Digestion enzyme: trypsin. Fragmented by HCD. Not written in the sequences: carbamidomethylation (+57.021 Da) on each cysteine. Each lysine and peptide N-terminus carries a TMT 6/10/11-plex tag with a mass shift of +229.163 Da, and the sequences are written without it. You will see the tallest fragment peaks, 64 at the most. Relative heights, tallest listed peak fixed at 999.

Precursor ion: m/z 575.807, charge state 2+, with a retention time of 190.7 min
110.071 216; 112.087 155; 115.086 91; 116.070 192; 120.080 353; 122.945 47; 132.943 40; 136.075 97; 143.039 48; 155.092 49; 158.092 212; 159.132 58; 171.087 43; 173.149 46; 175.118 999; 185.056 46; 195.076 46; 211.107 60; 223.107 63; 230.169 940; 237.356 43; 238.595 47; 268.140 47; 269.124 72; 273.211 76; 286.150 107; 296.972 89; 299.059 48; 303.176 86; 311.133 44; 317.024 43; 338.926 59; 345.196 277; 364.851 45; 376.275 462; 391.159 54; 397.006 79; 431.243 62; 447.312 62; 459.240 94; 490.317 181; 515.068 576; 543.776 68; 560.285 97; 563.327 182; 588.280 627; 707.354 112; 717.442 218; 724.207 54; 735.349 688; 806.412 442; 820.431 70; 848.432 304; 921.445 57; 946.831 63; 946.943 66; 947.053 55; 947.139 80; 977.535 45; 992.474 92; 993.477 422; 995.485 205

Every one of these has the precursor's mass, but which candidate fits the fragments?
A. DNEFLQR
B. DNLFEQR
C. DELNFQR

Select A (DNEFLQR). The counts of b and y ions that match are 9 for A, 6 for B and 5 for C.

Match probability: 95%
Ion assignments: [(112.087, "imm. R-17"), (120.080, "imm. F"), (158.092, "y_1-17"), (175.118, "y_1"), (230.169, "whole tag"), (286.150, "y_2-17"), (303.176, "y_2"), (345.196, "b_1"), (391.159, "internal NEF"), (431.243, "a_2"), (459.240, "b_2"), (560.285, "a_3"), (563.327, "y_4"), (588.280, "b_3"), (707.354, "a_4"), (735.349, "b_4"), (806.412, "y_6"), (848.432, "b_5")]